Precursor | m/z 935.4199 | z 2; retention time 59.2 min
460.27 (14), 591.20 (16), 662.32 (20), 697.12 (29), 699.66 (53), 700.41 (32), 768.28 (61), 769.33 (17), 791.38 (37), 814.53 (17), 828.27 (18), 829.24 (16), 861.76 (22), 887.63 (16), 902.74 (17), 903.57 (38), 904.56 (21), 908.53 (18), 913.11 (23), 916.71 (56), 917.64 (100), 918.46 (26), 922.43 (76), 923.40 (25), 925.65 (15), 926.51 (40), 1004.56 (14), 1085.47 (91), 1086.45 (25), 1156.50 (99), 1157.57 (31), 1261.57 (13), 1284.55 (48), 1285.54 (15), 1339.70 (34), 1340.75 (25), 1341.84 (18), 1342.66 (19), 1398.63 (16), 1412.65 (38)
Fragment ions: 460.27 [y4] | 591.20 [y5 +M] | 662.32 [y6 +A] | 791.38 [y7 +E] | 922.43 [y8 +M] | 1085.47 [y9 +Y] | 1156.50 [y10 +A] | 1284.55 [y11 +Q] | 1412.65 [y12 +Q] | 697.12 [b6-NH3] | 768.28 [b7-NH3] | 1261.57 [b11-H2O] | 926.51 [parent-H2O^2] | 769.33 [b7-NH3+i] | 923.40 [y8+i] | 1086.45 [y9+i] | 1157.57 [y10+i] | 1285.54 [y11+i]
Proposed peptide: QAEEQQAYMEAMELAK
Match confidence: confident, 99%
Other contenders: none found
Modified residues: none | Monoisotopic mass: 1868.8285 Da | Precursor mass error: -1.7 ppm | Share of listed intensity explained: 53% | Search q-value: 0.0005 | Order taken from the database: Q1-E4, E13-K16

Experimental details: The sample was digested using trypsin. Acquired on LTQ Orbitrap Velos with CID. The fragment scans are low resolution (about ±0.5 m/z).